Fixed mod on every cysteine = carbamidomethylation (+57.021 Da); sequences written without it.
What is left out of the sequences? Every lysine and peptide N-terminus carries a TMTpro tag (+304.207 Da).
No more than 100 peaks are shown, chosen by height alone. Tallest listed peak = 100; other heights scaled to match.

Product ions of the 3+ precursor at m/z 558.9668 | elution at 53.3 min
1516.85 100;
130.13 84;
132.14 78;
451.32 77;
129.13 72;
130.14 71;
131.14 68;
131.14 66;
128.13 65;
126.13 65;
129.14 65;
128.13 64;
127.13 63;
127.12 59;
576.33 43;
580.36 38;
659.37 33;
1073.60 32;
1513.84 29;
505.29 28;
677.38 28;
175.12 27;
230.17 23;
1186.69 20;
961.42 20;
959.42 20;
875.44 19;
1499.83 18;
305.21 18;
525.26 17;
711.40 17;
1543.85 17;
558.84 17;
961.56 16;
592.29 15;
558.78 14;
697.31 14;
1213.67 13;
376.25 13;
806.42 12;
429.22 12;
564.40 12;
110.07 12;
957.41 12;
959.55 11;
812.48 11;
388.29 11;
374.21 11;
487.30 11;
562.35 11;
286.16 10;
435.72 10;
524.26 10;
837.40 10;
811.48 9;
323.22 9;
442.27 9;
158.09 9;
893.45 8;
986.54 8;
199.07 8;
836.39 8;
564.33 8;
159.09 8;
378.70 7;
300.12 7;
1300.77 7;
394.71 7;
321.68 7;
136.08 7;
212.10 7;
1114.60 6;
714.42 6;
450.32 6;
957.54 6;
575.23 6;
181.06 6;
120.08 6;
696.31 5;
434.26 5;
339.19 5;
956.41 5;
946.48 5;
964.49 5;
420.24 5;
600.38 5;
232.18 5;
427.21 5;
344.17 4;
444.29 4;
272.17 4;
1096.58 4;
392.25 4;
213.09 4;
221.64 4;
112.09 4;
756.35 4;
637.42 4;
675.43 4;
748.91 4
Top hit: AEATESAMEK - firm
Calculated monoisotopic mass: 1673.8791 Da; Error: -0.3 ppm; Matched intensity: 59%; Cleavages seen: 9 of 9; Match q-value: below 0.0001; From protein: Heterogeneous nuclear ribonucleoproteins A2/B1 (Hnrnpa2b1, A0ABA7IW04); Organism: Mus musculus
Ions assigned: 126.13 (reporter ion), 127.12 (reporter ion), 127.13 (reporter ion), 128.13 (reporter ion), 128.13 (reporter ion), 129.13 (reporter ion), 129.14 (reporter ion), 130.13 (reporter ion), 130.14 (reporter ion), 131.14 (reporter ion), 131.14 (reporter ion), 132.14 (reporter ion), 305.21 (tag ion), 376.25 (b1), 451.32 (y1), 505.29 (b2), 562.35 (y2-H2O), 576.33 (b3), 580.36 (y2), 659.37 (b4-H2O), 677.38 (b4), 711.40 (y3), 806.42 (b5), 875.44 (b6-H2O), 893.45 (b6), 946.48 (b7-H2O), 964.49 (b7)
Probably co-isolated: RVQSSPNLLAAGR (3+, m/z 558.33): 175.12 (y1), 374.21 (y4), 487.30 (y5), 600.38 (y6), 714.42 (y7), 811.48 (y8), 1073.60 (b7), 1186.69 (b8)

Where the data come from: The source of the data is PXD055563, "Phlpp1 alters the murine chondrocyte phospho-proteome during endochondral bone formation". This sample is of Mus musculus origin. Sample conditions: material: chondrocytes; extract: total protein (unenriched); fraction: 05. The digestion used trypsin. Tandem mass spectra were obtained on Orbitrap Fusion Lumos.